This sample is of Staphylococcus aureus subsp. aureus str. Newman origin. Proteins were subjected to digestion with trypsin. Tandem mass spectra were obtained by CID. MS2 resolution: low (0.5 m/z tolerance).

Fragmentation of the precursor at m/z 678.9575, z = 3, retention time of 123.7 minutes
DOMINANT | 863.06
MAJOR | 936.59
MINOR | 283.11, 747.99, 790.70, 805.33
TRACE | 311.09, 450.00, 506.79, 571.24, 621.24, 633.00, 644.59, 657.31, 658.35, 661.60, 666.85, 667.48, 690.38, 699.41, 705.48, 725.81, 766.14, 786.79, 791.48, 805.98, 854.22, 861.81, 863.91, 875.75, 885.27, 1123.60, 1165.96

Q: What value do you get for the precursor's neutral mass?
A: (m/z − 1.00728) × 3 = 2033.851 Da.

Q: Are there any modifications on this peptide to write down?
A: Nope.

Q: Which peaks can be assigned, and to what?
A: 705.48: y6, 633.00: y10^2, 747.99: y12^2 +DD, 805.33: y13^2 +D, 863.06: y14^2 +D, 936.59: y15^2 +F, 311.09: b2 +YF, 766.14: b12^2, 283.11: a2

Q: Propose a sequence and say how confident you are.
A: {"YFDDDDMWNKAENMLK": "99%"}